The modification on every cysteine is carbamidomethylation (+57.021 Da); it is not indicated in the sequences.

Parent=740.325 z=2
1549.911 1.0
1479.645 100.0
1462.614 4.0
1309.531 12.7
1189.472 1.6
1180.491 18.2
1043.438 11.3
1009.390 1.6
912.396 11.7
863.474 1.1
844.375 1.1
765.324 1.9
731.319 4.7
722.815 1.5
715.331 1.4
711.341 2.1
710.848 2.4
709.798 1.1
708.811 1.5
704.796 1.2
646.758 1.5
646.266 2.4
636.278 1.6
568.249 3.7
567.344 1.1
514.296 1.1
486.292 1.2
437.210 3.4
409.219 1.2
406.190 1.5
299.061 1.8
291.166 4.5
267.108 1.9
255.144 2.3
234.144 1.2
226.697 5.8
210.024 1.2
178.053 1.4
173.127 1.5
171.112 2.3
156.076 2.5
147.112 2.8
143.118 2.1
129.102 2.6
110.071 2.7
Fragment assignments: 110.071 imm(H), 129.102 y1-H2O, 143.118 a2, 147.112 y1, 171.112 b2, 234.144 y2, 267.108 EH internal, 291.166 y3, 406.190 y4, 409.219 a4, 437.210 b4, 568.249 b5, 636.278 y6, 646.266 y11-H2O^2, 646.758 y11-NH3^2, 704.796 y12^2, 715.331 b6, 731.319 prec-H2O^2, 765.324 y7, 844.375 b7, 912.396 y8, 1043.438 y9, 1180.491 y10, 1189.472 b10, 1309.531 y11, 1479.645 prec
Proposed peptide: AVEHMFETEDGSK (0.99)
Mods: none | Formula: C62H94N16O24S | Calculated monoisotopic mass: 1478.6348 Da | Cleavages seen: 11 of 12 | Protein: Spindlin-1 (SPIN1, Q9Y657)

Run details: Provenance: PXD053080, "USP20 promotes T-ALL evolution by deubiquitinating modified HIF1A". Sample source (organism): Homo sapiens. The sample: material: cell lysate immunoprecipitate; genotype: USP20-Flag overexpression; treatment: control IgG pull-down. The sample was digested using trypsin. Instrument: Orbitrap Exploris 480. Where isotope peaks gave a fragment's charge, it was converted to its singly charged m/z.